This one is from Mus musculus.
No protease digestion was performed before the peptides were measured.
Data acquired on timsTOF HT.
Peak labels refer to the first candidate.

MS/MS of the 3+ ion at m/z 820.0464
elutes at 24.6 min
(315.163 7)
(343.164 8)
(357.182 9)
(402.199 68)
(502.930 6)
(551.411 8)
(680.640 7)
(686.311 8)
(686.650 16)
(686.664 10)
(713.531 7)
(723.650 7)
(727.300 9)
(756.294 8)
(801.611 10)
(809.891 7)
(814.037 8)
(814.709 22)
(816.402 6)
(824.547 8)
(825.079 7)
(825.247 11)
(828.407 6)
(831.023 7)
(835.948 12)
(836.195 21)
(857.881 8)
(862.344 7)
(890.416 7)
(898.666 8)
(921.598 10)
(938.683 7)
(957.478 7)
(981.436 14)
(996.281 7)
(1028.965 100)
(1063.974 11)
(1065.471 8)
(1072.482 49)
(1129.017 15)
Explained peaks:
m/z 315.16: b3
m/z 343.16: int SPGT
m/z 402.20: b4
m/z 727.30: y6
m/z 814.04: precursor-H2O(3+)
m/z 857.88: y15(2+)
m/z 1028.97: y19(2+)
m/z 1063.97: y20-NH3(2+)
m/z 1072.48: y20(2+)
m/z 1129.02: y21(2+)
Shortlist:
#1 SNLSPGTSDTKDLMGNIEQNEHA (60%)
Observed mass: 2457.117 Da